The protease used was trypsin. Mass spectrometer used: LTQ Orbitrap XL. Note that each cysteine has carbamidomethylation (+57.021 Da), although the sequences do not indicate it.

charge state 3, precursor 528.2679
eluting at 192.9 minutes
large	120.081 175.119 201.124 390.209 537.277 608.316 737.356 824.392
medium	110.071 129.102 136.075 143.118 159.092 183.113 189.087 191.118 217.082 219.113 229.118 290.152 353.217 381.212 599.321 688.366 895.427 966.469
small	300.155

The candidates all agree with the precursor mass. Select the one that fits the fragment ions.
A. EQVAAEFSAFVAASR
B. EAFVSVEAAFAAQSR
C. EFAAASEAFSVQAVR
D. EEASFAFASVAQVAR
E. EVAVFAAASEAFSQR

Choose E, EVAVFAAASEAFSQR. A count of matched b and y ions gives 1 for A, 2 for B, 1 for C, 1 for D and 11 for E.

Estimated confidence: 0.99
Peaks accounted for:
120.081: immonium F
175.119: y1
189.087: int(SE-CO)
191.118: int(FA-CO)
201.124: a2
217.082: int(SE)
219.113: int(FA)
229.118: b2
290.152: int(FAA)
300.155: b3
381.212: b4-H2O
390.209: y3
537.277: y4
599.321: b6-H2O
608.316: y5
688.366: b7
737.356: y6
824.392: y7
895.427: y8
966.469: y9